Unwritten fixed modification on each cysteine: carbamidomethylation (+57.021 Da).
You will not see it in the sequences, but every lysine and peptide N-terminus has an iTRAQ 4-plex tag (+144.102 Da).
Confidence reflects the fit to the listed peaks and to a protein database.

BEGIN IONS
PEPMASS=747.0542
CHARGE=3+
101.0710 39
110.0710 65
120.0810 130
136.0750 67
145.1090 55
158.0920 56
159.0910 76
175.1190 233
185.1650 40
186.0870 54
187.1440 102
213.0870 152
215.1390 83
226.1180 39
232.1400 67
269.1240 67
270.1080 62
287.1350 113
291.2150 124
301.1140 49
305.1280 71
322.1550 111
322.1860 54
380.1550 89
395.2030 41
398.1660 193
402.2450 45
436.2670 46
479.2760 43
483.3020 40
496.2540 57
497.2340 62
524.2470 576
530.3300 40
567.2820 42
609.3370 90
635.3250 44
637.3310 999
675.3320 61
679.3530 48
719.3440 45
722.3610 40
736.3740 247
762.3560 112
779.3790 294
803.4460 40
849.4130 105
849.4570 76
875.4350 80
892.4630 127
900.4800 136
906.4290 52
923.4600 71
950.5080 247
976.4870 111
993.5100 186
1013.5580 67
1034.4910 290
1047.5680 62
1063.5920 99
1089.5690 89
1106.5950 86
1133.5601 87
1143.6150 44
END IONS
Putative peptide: SYELPDGQVITIGNER(+0.98)FR
Reliability: highly likely
Mods: citrullination on R16 | Molecular formula: C96[13C]3H155N26[15N]O32 | Error: +0.2 ppm | Cleavages seen: 15 of 17 | Neutral mass: 2238.141 Da | Order taken from the database: P5-D6, N14-E15
Peak assignments:
immonium Q 101.0710
immonium F 120.0810
immonium Y 136.0750
whole tag 145.1090
y1-NH3 158.0920
y1 175.1190
int. GQ 186.0870
int. IT-CO 187.1440
int. PD 213.0870
int. IT 215.1390
b1 232.1400
int. ER(+0.98)-H2O 269.1240
int. PDG 270.1080
int. ER(+0.98) 287.1350
int. DGQ 301.1140
y2 322.1860
b2 395.2030
int. PDGQ 398.1660
y3 479.2760
a3 496.2540
int. PDGQV 497.2340
b3 524.2470
a4 609.3370
b4 637.3310
y5 722.3610
y6-NH3 762.3560
y6 779.3790
b6 849.4130
y15-H2O^2 849.4570
y7-NH3 875.4350
y7 892.4630
b7 906.4290
y8-NH3 976.4870
y8 993.5100
b8 1034.4910
y9-NH3 1089.5690
y9 1106.5950
b9 1133.5601

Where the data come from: The sample analysed here came from Mus musculus. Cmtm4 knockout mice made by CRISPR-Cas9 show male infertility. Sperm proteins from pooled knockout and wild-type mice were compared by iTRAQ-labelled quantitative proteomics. Sample details: material: sperm; itraq mix: Cmtm4 knockout and wild type. enzyme=trypsin. Source instrument: Q Exactive.